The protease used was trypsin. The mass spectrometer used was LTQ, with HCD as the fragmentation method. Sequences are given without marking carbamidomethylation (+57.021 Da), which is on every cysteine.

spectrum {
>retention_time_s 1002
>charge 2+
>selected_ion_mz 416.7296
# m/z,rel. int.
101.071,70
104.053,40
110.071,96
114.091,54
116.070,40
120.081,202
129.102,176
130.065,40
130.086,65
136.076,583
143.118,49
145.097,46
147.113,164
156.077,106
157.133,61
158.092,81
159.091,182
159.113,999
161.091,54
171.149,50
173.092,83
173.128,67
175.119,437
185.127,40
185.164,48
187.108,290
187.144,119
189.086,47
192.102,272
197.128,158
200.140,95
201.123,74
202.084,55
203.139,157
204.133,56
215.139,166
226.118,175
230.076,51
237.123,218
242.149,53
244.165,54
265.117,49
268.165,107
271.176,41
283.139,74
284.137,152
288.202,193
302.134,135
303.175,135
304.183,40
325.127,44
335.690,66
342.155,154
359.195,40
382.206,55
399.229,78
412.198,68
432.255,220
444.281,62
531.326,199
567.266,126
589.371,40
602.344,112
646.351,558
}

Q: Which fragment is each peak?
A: 175.119 (y1) | 288.202 (y2) | 432.255 (y4) | 531.326 (y5) | 646.351 (y6) | 187.108 (b2) | 302.134 (b3) | 158.092 (y1-NH3) | 271.176 (y2-NH3) | 159.113 (a2)

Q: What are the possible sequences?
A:
#1 SVDVGSLR [95%]

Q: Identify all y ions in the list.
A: y1, y2, y4, y5 and y6.